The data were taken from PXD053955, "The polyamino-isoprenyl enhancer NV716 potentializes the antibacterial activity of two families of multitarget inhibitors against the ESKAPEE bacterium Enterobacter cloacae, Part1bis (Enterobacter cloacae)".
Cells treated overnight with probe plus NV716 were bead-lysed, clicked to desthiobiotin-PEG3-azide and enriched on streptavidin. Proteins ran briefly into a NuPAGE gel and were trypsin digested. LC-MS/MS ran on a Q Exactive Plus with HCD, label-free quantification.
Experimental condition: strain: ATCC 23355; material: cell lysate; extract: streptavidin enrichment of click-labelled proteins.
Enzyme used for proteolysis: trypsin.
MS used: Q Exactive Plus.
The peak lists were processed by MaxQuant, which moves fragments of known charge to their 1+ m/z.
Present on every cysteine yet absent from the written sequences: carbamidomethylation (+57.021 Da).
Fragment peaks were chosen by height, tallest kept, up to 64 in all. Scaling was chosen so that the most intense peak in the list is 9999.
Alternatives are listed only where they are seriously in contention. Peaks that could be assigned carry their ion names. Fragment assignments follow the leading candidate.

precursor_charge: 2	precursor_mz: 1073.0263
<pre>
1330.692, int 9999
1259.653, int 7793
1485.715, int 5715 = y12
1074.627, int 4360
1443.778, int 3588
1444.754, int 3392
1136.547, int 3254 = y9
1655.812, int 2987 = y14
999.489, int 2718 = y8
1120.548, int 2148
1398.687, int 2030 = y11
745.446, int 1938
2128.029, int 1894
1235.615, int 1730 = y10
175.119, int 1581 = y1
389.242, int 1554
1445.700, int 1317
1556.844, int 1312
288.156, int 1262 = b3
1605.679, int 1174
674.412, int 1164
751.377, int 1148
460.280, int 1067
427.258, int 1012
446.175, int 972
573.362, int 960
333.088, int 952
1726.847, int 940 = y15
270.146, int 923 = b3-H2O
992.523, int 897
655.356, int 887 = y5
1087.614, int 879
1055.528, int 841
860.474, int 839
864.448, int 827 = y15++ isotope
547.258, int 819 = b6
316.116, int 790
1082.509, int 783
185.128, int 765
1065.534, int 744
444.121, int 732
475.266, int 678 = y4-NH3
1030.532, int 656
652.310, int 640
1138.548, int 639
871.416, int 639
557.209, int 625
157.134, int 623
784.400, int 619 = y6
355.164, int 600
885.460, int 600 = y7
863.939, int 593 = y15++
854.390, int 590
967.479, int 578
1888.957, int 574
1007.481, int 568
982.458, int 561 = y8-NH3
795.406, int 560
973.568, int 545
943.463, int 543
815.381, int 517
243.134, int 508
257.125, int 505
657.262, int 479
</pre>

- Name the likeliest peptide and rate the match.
    SSLMAGLSYVHNTEYGFLR (very high, 99%)

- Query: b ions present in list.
  b3 and b6.

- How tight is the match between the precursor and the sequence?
  The error is +0.9 ppm relative to the theoretical m/z of 1073.0253.